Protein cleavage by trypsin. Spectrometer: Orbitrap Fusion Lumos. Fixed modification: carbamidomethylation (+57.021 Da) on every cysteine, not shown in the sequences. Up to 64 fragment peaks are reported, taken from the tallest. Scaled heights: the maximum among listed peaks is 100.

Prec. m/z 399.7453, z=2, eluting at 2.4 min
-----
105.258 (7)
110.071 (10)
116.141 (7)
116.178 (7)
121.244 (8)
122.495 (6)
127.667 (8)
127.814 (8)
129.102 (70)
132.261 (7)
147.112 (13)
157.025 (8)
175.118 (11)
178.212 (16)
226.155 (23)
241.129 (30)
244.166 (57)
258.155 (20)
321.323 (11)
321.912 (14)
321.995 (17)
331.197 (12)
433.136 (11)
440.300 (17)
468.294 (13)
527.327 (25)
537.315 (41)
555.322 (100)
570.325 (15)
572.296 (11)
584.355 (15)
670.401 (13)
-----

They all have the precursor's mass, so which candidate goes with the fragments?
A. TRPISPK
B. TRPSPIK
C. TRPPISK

A fits best. Matched b and y ion counts: 6 for A, 2 for B and 2 for C.

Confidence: 90%
Assigned peaks:
m/z 129.102: y1-H2O
m/z 147.112: y1
m/z 226.155: y2-H2O
m/z 241.129: b2-NH3
m/z 244.166: y2
m/z 258.155: b2
m/z 331.197: y3
m/z 468.294: b4
m/z 527.327: a5
m/z 537.315: b5-H2O
m/z 555.322: b5